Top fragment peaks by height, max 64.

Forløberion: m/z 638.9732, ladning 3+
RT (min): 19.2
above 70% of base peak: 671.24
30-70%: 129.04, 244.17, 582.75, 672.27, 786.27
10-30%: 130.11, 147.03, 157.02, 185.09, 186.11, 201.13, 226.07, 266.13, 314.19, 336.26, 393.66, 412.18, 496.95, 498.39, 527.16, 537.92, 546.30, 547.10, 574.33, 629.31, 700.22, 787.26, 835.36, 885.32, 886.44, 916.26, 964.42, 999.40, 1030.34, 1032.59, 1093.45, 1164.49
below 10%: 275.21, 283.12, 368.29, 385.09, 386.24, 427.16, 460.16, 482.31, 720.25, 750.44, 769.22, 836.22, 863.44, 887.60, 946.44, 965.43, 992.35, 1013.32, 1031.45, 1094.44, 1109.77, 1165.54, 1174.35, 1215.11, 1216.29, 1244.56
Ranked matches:
- AGKENAESENVDPNAELK (prob. 99%)
Modified residues: none
Explained intensity: 37%
Backbone bonds with an ion: 8 of 17
Stretches of unproven order: A1-E7, S8-E9, A15-L17
Assignments:
| m/z | ion |
|---|---|
| 147.03 | y1 |
| 336.26 | y6(2+) |
| 393.66 | y7(2+) |
| 460.16 | y4 |
| 574.33 | y5 |
| 671.24 | y6 |
| 672.27 | y6 isotope |
| 700.22 | b7 |
| 769.22 | b8-18 or y7-17 |
| 786.27 | y7 |
| 885.32 | y8 or b17(2+) |
| 916.26 | b9 |
| 999.40 | y9 |
| 1013.32 | b10-17 |
| 1030.34 | b10 |
| 1031.45 | b10 isotope |
| 1244.56 | b12 |

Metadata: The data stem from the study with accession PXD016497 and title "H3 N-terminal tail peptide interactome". organism=Xenopus laevis. Experimental condition: material: egg extract; extract: biotinylated H3.3 N-terminal tail peptide pull-down, streptavidin beads. enzyme=trypsin. Fragment spectra were generated by HCD and measured on Orbitrap Fusion. Fragment tolerance: 0.5 m/z.